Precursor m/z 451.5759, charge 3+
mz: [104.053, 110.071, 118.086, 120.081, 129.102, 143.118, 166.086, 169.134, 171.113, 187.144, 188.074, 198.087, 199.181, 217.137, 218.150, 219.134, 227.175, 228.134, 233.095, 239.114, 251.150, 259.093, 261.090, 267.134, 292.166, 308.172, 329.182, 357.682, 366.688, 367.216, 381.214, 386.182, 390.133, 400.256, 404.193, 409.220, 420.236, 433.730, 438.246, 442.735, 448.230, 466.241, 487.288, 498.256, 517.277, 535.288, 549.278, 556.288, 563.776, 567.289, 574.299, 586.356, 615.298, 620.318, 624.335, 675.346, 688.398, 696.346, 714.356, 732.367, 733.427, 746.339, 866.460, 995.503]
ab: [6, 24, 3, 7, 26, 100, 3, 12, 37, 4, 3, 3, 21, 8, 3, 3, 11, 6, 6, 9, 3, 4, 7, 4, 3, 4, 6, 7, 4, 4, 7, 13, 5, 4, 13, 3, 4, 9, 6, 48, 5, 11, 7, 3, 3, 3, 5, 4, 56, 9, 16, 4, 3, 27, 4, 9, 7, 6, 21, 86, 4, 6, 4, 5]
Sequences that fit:
1. ILMEEIKDYKA, 99%
Modified residues: none
Precursor error: +0.1 ppm
Protein: E3 ubiquitin-protein ligase BRE1A (RNF20, Q5VTR2)
Protein's organism: Homo sapiens
Observed mass: 1351.706 Da
Ions assigned:
- y9²⁺, 563.776
- y10²⁺, 620.318
- a2, 199.181
- b2, 227.175
- y7²⁺, 433.730
- y3, 381.214
- Imm-M, 104.053
- y8, 995.503
- int MEE, 390.133
- b7-H2O²⁺, 420.236
- y7, 866.460
- y5, 624.335
- y2, 218.150
- y8²⁺, 498.256
- int KDYK, 535.288
Likely co-fragmented peptide: GLGTGLHTF (2+, m/z 451.74): y1 166.086, b2 171.113, b3 228.134, y2 267.134, b4 329.182, y3 404.193, y4 517.277, y5 574.299, y6 675.346, y7 732.367

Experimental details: The origin of the sample is Homo sapiens. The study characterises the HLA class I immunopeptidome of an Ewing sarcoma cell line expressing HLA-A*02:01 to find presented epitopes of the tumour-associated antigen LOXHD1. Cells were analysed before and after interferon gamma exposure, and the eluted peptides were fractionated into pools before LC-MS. Experimental condition: run type: fraction series; strain: SK-N-MC expressing HLA-A*02:01; material: cells; health: Ewing sarcoma; treatment: interferon gamma; dose: 100 IU/mL; time: 24 h; extract: HLA class I peptides (bb7.2 immunoprecipitation); fraction: 10. No protease digestion was performed before the peptides were measured. The spectra come from Orbitrap Fusion, and fragmentation was by HCD.